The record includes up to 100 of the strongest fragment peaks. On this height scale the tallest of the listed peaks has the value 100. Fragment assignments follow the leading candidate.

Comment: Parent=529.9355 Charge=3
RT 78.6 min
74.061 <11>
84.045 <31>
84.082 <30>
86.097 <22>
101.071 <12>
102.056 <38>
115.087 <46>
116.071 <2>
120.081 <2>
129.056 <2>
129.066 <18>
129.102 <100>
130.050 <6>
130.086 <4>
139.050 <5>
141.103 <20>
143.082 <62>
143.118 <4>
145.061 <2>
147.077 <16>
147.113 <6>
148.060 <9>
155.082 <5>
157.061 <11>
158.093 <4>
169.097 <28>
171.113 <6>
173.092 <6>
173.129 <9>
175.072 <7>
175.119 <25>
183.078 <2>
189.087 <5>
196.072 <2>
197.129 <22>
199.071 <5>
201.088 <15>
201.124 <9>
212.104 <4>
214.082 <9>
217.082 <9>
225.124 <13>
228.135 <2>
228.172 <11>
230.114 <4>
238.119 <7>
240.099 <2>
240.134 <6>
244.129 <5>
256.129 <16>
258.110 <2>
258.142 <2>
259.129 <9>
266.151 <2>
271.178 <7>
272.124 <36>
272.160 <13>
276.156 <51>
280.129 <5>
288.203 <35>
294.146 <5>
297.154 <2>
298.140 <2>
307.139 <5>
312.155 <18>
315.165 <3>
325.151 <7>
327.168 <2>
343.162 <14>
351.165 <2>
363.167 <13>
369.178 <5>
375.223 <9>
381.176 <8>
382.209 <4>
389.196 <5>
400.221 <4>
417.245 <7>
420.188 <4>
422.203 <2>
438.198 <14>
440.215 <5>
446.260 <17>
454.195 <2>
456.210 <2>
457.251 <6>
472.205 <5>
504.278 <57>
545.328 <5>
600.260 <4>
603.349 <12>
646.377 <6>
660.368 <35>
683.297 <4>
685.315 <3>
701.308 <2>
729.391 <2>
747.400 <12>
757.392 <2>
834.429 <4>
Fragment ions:
m/z 148.060: y1 +E
m/z 276.156: y2 +K
m/z 375.223: y3 +V
m/z 446.260: y4 +A
m/z 545.328: y5 +V
m/z 646.377: y6 +T
m/z 143.082: b2 +AA
m/z 272.124: b3 +E
m/z 343.162: b4 +A
m/z 440.215: b5 +P
m/z 685.315: b8 +ASS
m/z 130.050: y1-H2O
m/z 258.142: y2-H2O
m/z 259.129: y2-NH3
m/z 325.151: b4-H2O
m/z 422.203: b5-H2O
m/z 115.087: a2
m/z 244.129: a3
m/z 315.165: a4
m/z 238.119: internal PAS-H2O
m/z 240.134: internal APA
m/z 256.129: internal PAS
m/z 272.160: internal TVA
m/z 280.129: internal EAP-H2O
m/z 298.140: internal EAP
m/z 327.168: internal APAS
m/z 369.178: internal AEAP
m/z 400.221: internal QTVA
m/z 472.205: internal PASSE
m/z 600.260: internal PASSEQ
m/z 74.061: imm. T
m/z 84.045: imm. E-H2O
m/z 84.082: imm. K-NH3
m/z 101.071: imm. Q
m/z 102.056: imm. E
Likeliest peptide: AAEAPASSEQTVAVKE
Chance of being right: 0.99
Runners-up: nothing close
Modified residues: none
Chemical formula: C66H110N18O27
Matched intensity: 41%
Cleavages seen: 11 of 15
From protein: Brain abundant membrane attached signal protein 1 (BASP1, A0ABI7YMM6)
Protein positions: 226-241
Observed mass: 1586.785 Da

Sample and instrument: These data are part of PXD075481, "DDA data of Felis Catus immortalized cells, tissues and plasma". The sample was obtained from Felis catus. Digestion protease: trypsin. Instrument = Q Exactive HF; fragmentation = HCD.